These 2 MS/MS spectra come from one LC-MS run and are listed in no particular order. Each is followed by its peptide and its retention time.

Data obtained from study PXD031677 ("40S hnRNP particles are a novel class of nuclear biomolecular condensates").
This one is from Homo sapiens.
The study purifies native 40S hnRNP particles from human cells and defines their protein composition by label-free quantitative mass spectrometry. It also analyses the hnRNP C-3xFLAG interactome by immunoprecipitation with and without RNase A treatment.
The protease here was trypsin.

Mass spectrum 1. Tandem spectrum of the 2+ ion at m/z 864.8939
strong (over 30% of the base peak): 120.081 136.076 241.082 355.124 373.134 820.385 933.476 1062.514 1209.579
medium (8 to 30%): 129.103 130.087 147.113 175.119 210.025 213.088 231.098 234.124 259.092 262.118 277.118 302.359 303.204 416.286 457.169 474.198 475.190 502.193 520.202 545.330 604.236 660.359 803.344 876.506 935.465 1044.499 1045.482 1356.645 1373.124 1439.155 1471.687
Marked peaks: y(1) at 147.113, y(3) at 303.204, y(4) at 416.286, y(5) at 545.330, y(6) at 660.359, y(7) at 820.385, y(8) at 933.476, y(9) at 1062.514, y(10) at 1209.579, y(11) at 1356.645, b(2) at 259.092, b(3) at 373.134, b(4) at 520.202, y(1)-H2O at 129.103, y(1)-NH3 at 130.087, y(9)-H2O at 1044.499, y(9)-NH3 at 1045.482, b(2)-H2O at 241.082, b(3)-H2O at 355.124, b(4)-H2O at 502.193, a(2) at 231.098, internal NF-CO at 234.124, internal NF at 262.118, internal FE at 277.118, imm. F at 120.081
Interpretation: EENFFEIC(cam)DELGVK, very strong
Recorded at 48.5 min

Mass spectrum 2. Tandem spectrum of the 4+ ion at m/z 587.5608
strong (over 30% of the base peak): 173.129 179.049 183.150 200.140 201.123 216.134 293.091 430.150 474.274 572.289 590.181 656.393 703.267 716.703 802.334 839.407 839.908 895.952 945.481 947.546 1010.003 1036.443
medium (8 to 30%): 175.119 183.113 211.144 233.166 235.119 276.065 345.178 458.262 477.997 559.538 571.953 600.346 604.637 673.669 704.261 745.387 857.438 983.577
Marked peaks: y(1) at 179.049, y(2) at 293.091, y(3) at 430.150, y(4) at 590.181, y(5) at 703.267, y(6) at 802.334, y(8) at 1036.443, y(14)++ at 839.407, y(15)++ at 895.952, y(16)++ at 945.481, y(17)++ at 1010.003, y(17)+++ at 673.669, y(19)+++ at 745.387, b(2) at 201.123, b(4) at 458.262, b(12)++ at 656.393, y(2)-NH3 at 276.065, b(2)-H2O at 183.113, a(2) at 173.129, internal PL-CO at 183.150, internal PL at 211.144, internal SK at 216.134, internal PH at 235.119, internal SKE at 345.178, y(14)++ iso1 at 839.908
Interpretation: ISKEVLAGRPLFPHVLC(cam)HNC(cam), very strong
Recorded at 36.2 min